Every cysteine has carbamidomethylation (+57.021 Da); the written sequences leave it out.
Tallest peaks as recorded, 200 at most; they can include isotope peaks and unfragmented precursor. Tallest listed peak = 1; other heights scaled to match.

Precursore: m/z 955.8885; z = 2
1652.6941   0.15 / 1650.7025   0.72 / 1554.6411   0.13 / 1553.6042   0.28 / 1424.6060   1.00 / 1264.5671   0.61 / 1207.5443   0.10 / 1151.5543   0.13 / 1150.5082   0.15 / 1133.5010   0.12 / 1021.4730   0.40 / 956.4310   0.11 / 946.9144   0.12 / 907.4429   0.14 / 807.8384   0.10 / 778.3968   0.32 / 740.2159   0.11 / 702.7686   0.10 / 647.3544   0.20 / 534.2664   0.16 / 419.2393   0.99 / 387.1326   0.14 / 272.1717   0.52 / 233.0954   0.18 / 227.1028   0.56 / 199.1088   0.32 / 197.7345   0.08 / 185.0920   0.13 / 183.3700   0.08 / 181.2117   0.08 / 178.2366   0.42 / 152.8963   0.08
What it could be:
#1 EMPECNENEMLDFPR [very strong]
Mods: only the fixed ones
Molecular formula: C78H119N21O29S3
Calculated monoisotopic mass: 1909.7645 Da
Mass error: -1.1 ppm
Matched intensity: 75%
Bonds covered: 11 of 14
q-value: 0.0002
Taxon: Trichoplusia ni
Precursor neutral mass: 1909.762 Da
Peak labels:
1424.61 y11
419.24 y3
1650.70 y13
1264.57 y10
227.10 internal PE
272.17 y2
1021.47 y8
199.11 internal PE-28
778.40 y6
647.35 y5
233.10 a2
534.27 y4
1150.51 y9
907.44 y7
387.13 internal PEC
1133.50 y9-17

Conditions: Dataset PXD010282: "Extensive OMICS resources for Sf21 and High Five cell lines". The study covers Spodoptera frugiperda and Trichoplusia ni. Sample details: strain: High Five; material: cells; extract: tryptic peptides, high pH reversed-phase prefractionated; method: MaxQuant Andromeda peak list, HCD FTMS. Proteolytic enzyme: trypsin. The peak lists were processed by MaxQuant, which moves fragments of known charge to their 1+ m/z.